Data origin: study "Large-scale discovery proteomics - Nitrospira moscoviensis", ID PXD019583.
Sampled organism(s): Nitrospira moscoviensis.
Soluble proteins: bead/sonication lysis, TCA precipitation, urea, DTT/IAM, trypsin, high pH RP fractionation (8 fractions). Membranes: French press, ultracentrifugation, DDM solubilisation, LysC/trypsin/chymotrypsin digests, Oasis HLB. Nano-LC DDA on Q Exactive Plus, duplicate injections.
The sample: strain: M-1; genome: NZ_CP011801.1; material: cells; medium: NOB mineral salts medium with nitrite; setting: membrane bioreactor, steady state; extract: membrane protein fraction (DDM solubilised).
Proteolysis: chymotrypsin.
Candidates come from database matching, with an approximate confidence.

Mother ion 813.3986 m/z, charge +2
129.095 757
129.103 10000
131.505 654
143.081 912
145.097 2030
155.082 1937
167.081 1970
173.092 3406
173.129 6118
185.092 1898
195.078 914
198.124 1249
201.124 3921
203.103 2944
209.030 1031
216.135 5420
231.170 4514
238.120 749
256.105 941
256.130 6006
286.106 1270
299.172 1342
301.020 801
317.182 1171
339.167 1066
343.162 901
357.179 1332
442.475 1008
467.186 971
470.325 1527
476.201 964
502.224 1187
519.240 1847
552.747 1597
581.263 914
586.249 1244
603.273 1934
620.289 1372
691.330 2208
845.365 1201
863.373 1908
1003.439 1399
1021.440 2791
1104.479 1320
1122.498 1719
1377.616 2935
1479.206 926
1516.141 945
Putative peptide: SKTSDTAGDGTTTATVL (99%)
Modified residues: none
Molecular formula: C65H112N18O30
Calculated mass: 1624.7792 Da
Precursor error: +2.1 ppm
Intensity explained: 35%
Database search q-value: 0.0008
Source protein: Chaperonin GroEL (groEL, A0A0K2G9S5)
Protein positions: 78-94
Species: Nitrospira moscoviensis
Cleavage: one end was not made by the enzyme
Stretches of unproven order: S1-K2, S4-D5, G8-D9, G10-T11, T13-T15, V16-L17
Fragment matches:
231.170,y2
216.135,b2
317.182,b3
519.240,b5
620.289,b6
691.330,b7
863.373,b9
1021.440,b11
1122.498,b12
198.124,b2-H2O
299.172,b3-H2O
845.365,b9-H2O
1003.439,b11-H2O
1104.479,b12-H2O
552.747,b12-H2O^2
1377.616,b15-H2O